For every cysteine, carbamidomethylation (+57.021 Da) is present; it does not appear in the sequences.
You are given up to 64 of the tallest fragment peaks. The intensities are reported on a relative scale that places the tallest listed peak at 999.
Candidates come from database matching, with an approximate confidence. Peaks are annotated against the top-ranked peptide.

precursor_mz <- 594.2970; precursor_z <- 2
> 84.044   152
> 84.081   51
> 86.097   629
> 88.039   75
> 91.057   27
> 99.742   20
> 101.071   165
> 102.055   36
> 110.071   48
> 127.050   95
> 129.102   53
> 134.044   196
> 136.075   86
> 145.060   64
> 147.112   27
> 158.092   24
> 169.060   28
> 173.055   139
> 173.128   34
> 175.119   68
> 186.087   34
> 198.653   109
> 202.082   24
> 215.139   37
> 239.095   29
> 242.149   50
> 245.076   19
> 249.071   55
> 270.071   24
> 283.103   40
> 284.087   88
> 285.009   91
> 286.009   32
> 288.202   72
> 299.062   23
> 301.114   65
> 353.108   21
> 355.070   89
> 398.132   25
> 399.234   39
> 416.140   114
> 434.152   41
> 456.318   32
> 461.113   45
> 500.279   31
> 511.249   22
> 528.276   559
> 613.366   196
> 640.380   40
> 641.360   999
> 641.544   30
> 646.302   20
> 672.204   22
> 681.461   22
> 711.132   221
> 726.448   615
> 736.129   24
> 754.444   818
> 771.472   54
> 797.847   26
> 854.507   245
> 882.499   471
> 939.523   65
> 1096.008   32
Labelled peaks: 134.044 = y1 | 249.071 = y2 | 434.152 = y4 | 399.234 = b3 | 528.276 = b4 | 641.360 = b5 | 754.444 = b6 | 882.499 = b7 | 939.523 = b8 | 416.140 = y4-H2O | 511.249 = b4-NH3 | 500.279 = a4 | 613.366 = a5 | 726.448 = a6 | 854.507 = a7 | 145.060 = internal-GD-CO | 158.092 = internal-QG-CO | 173.055 = internal-GD | 186.087 = internal-QG | 242.149 = internal-IQ | 301.114 = internal-QGD | 84.044 = imm. E-H2O | 86.097 = imm. L/I | 88.039 = imm. D | 101.071 = imm. Q | 102.055 = imm. E
Proposed sequence: RIEEIIQGDD
Certainty: 99%
Modified residues: none
Calculated mass: 1186.5830 Da
Precursor mass error: -3.0 ppm
Cleavages seen: 7 of 9
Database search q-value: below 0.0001
Taxon: Schistosoma mansoni
Order not shown by the fragments: R1-E3

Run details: This sample is of Schistosoma mansoni origin. Experimental condition: material: esophageal fragment of adult worm; time: adult, 45 days after mouse infection. Enzyme: trypsin. Which instrument? Q Exactive HF.